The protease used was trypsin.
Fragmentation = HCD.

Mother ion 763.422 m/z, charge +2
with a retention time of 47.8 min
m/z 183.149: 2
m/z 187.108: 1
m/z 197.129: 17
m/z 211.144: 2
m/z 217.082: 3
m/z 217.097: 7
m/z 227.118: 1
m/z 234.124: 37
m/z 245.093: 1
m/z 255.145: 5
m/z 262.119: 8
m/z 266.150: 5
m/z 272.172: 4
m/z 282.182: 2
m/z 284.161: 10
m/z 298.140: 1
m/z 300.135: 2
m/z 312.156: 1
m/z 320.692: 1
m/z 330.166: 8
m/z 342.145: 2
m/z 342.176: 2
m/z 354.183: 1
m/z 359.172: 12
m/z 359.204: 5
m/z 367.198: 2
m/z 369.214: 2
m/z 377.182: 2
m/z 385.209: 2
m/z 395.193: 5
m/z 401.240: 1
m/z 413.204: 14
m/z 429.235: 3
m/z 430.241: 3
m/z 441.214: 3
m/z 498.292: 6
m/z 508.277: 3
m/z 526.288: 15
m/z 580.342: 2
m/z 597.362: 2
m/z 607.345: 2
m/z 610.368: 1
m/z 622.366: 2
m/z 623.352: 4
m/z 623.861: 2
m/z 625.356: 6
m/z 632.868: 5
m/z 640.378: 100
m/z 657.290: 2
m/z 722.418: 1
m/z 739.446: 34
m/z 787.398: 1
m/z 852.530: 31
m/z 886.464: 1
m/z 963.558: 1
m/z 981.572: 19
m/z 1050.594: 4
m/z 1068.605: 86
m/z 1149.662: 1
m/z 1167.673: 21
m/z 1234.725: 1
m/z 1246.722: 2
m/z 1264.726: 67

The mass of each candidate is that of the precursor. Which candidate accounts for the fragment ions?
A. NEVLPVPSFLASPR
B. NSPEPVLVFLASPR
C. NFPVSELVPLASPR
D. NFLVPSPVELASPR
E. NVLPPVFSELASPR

C
Matching b and y ions: 3 for A, 3 for B, 15 for C, 6 for D and 3 for E.

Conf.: high, 99%
Peak annotations: 272.172 (y2), 359.204 (y3), 430.241 (y4), 640.378 (y6), 739.446 (y7), 852.530 (y8), 981.572 (y9), 1068.605 (y10), 1167.673 (y11), 1264.726 (y12), 632.868 (y12²⁺), 262.119 (b2), 359.172 (b3), 787.398 (b7), 886.464 (b8), 255.145 (y2-NH3), 342.176 (y3-NH3), 622.366 (y6-H2O), 623.352 (y6-NH3), 722.418 (y7-NH3), 963.558 (y9-H2O), 1050.594 (y10-H2O), 526.288 (y10-NH3²⁺), 1149.662 (y11-H2O), 1246.722 (y12-H2O), 623.861 (y12-H2O²⁺), 245.093 (b2-NH3), 342.145 (b3-NH3), 441.214 (b4-NH3), 657.290 (b6-NH3), 234.124 (a2), 183.149 (internal PL-CO), 187.108 (internal VS), 197.129 (internal PV), 211.144 (internal PL), 217.082 (internal SE), 266.150 (internal PVS-H2O), 282.182 (internal PLA), 284.161 (internal PVS), 312.156 (internal SEL-H2O), 330.166 (internal SEL), 369.214 (internal PLAS), 413.204 (internal PVSE), 429.235 (internal VSEL), 625.356 (internal PVSELV)